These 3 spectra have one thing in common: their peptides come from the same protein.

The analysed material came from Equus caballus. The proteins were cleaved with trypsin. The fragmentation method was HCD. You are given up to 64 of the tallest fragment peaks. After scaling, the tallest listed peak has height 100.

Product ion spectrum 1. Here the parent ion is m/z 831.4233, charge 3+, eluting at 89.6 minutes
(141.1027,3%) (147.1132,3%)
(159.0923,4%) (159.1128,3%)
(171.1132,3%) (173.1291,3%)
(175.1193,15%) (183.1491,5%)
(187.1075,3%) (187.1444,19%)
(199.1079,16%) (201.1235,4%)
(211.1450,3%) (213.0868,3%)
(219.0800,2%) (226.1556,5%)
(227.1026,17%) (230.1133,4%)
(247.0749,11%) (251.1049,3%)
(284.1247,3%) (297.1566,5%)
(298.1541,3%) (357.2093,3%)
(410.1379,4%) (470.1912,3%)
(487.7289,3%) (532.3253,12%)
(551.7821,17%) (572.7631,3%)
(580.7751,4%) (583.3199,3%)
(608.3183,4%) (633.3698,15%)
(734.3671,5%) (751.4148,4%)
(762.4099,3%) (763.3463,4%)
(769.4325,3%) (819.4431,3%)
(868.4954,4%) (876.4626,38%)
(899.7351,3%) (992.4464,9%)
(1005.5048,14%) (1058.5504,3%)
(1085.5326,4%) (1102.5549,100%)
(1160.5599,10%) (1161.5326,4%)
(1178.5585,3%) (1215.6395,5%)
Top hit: MDYPKQTQVSVLPEGGETPLFR
Certainty: high
Fragment matches:
159.11  internal-VS-CO
171.11  internal-TP-CO
175.12  y1
183.15  internal-LP-CO
187.11  internal-VS
199.11  internal-TP
211.15  internal-LP
219.08  a2
226.16  internal-PK
227.10  internal-PE
230.11  internal-QT
247.07  b2
284.12  internal-PEG
410.14  b3
470.19  internal-PEGGE
487.73  b8-H2O++
532.33  y4
551.78  y10++
580.78  b10-H2O++
583.32  internal-PKQTQ
608.32  y11++
633.37  y5
762.41  y6
763.35  b6
819.44  y7
876.46  y8
992.45  b8
1005.50  y9
1085.53  y10-NH3
1102.55  y10
1160.56  b10-H2O
1161.53  b10-NH3
1178.56  b10
1215.64  y11

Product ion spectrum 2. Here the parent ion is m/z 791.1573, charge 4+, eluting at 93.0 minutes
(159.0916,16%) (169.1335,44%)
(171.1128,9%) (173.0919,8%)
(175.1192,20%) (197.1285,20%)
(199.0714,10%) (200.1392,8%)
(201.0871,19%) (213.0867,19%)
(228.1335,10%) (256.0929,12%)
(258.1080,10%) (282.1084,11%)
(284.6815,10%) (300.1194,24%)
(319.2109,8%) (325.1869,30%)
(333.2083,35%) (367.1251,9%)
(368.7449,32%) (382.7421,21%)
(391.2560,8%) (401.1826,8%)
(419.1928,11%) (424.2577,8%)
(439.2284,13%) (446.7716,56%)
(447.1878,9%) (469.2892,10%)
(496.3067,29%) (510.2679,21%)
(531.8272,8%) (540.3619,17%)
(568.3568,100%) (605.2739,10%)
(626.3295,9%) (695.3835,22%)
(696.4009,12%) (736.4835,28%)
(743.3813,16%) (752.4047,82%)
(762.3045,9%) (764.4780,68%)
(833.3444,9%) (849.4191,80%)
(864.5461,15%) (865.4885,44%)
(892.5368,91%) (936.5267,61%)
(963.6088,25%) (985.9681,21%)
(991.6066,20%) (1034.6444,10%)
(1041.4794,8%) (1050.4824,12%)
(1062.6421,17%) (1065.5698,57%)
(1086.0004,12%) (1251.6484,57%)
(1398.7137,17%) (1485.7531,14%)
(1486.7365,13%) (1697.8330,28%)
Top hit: VLRAQPVQVAEGSEPDSFWEALGGKATYR
Certainty: high
Fragment matches:
159.09  imm. W
169.13  internal-PV-CO
171.11  internal-VA
173.09  internal-AT
175.12  y1
197.13  internal-PV
200.14  internal-KA
201.09  internal-AE
213.09  internal-PD
228.13  internal-VQ
258.11  internal-AEG
282.11  internal-PDS-H2O
284.68  b5++
300.12  internal-PDS
325.19  internal-QPV
333.21  b6++
382.74  b7++
424.26  internal-PVQV
439.23  y3
446.77  b8++
447.19  internal-PDSF
469.29  internal-LRAQ
496.31  b9++
510.27  y4
531.83  b10++
540.36  a5
568.36  b5
626.33  y11++
695.38  y6
736.48  a7
743.38  y13++
752.40  y7
762.30  internal-PDSFWE
764.48  b7
849.42  y15++
864.55  a8
865.49  y8
892.54  b8
936.53  y9
963.61  a9
985.97  y18++
991.61  b9
1034.64  a10
1041.48  y19-H2O++
1050.48  y19++
1062.64  b10
1065.57  y10
1086.00  y20++
1251.65  y11
1398.71  y12
1485.75  y13
1697.83  y15

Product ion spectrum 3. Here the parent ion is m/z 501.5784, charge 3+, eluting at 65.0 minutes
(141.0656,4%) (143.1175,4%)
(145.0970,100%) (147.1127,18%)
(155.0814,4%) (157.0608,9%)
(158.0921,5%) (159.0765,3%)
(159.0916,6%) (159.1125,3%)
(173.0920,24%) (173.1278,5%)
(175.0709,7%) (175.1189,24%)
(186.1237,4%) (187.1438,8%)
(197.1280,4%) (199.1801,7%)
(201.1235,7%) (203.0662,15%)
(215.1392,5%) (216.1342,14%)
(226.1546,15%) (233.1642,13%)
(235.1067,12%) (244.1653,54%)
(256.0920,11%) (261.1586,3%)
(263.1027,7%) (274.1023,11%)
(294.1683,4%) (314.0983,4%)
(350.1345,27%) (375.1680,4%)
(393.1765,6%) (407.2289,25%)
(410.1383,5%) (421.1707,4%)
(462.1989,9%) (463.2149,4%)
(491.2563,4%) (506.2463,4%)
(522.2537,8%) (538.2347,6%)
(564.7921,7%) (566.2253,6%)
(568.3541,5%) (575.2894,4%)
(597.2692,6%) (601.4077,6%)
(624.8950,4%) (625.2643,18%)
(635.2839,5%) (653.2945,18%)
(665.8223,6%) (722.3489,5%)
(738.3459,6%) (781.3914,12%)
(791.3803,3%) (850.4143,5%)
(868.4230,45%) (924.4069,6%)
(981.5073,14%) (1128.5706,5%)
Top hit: TASDFISKMDYPK
Certainty: high
Fragment matches:
141.07  internal-AS-H2O
145.10  a2
147.11  y1
155.08  b2-H2O
159.08  internal-AS
173.09  b2
173.13  internal-IS-CO
175.07  internal-SD-CO
201.12  internal-IS
203.07  internal-SD
216.13  internal-SK
226.15  y2-H2O
233.16  internal-FI-CO
235.11  internal-DF-CO
244.17  y2
256.09  internal-ASD-H2O
261.16  internal-FI
263.10  internal-DF
274.10  internal-ASD
350.13  internal-SDF
375.17  internal-KMD
407.23  y3
410.14  internal-MDY
421.17  internal-ASDF
462.20  internal-SKMD
463.21  internal-SDFI
491.26  y8++
522.25  y4
538.23  internal-KMDY
564.79  y9++
635.28  y5-H2O
653.29  y5
665.82  y11++
781.39  y6
868.42  y7
981.51  y8
1128.57  y9

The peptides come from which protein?
Gelsolin (GSN, Q28372).

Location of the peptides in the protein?
TASDFISKMDYPK (310-322), MDYPKQTQVSVLPEGGETPLFR (318-339), VLRAQPVQVAEGSEPDSFWEALGGKATYR (573-601).

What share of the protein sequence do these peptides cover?
covered=59; length=731 residues; coverage=8%